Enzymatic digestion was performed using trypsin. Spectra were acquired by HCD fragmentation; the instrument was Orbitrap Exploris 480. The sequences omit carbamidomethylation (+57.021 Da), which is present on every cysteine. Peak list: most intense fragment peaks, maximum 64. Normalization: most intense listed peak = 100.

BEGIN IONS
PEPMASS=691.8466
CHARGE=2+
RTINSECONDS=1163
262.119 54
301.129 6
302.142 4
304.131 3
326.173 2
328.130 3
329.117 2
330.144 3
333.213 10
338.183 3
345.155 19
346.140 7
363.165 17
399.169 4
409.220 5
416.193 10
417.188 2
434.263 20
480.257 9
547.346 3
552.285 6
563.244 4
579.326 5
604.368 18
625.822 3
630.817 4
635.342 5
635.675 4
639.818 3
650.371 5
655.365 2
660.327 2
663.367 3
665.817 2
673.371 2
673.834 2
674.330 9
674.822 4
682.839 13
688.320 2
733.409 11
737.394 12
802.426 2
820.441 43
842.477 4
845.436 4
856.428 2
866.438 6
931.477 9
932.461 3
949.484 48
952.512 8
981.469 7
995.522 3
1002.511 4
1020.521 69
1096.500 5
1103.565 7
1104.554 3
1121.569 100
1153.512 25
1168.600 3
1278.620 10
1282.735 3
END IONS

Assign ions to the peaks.
333.21 [y3 +SVK], 434.26 [y4 +T], 547.35 [y5 +I], 604.37 [y6 +G], 733.41 [y7 +E], 820.44 [y8 +S], 949.48 [y9 +E], 1020.52 [y10 +A], 1121.57 [y11 +T], 262.12 [b2 +NF], 363.17 [b3 +T], 563.24 [b5 +AE], 802.43 [y8-H2O], 931.48 [y9-H2O], 932.46 [y9-NH3], 1002.51 [y10-H2O], 1103.57 [y11-H2O], 552.29 [y11-H2O^2+], 625.82 [y12-H2O^2+], 345.16 [b3-H2O], 346.14 [b3-NH3], 416.19 [b4-H2O], 682.84 [prec-H2O^2+]

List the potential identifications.
NFTAESEGITSVK 0.99

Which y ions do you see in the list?
y3, y4, y5, y6, y7, y8, y9, y10 and y11.